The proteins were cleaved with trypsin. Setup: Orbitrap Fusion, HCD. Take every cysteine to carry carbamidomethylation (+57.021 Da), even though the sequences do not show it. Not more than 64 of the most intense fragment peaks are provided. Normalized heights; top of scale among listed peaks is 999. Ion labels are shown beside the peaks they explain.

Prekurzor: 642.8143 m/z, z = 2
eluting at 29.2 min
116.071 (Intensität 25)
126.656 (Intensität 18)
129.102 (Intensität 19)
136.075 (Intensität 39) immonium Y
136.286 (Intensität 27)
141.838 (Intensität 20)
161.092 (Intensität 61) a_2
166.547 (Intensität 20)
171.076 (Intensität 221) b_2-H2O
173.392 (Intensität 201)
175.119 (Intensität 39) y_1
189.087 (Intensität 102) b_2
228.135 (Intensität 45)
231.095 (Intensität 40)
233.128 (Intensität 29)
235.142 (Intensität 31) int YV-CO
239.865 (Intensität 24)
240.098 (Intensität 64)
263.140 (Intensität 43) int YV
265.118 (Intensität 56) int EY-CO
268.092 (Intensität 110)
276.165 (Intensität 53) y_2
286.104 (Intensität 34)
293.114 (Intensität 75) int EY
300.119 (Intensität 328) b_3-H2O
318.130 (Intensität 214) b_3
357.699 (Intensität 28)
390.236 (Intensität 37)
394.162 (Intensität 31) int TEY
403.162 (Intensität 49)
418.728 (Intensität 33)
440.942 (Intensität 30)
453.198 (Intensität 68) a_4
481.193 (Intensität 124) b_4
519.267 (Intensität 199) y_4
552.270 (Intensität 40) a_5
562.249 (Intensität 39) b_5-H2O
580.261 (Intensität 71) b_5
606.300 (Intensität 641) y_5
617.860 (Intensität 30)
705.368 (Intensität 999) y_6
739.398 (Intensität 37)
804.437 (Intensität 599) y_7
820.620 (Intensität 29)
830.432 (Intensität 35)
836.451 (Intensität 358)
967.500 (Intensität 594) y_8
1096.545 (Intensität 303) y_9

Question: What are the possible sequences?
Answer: STEYVVSGWTR
Confidence: very high, 99%

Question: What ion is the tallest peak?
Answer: m/z 705.368 is assigned as y_6, that is, the last 6 residues (VSGWTR), charge 1+.

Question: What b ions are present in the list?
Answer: b2, b3, b4 and b5.

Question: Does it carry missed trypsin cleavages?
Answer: No missed cleavages.

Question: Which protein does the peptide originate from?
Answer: Uncharacterized protein (FEAC_03060, A0A0D8FY82), residues 224 to 234.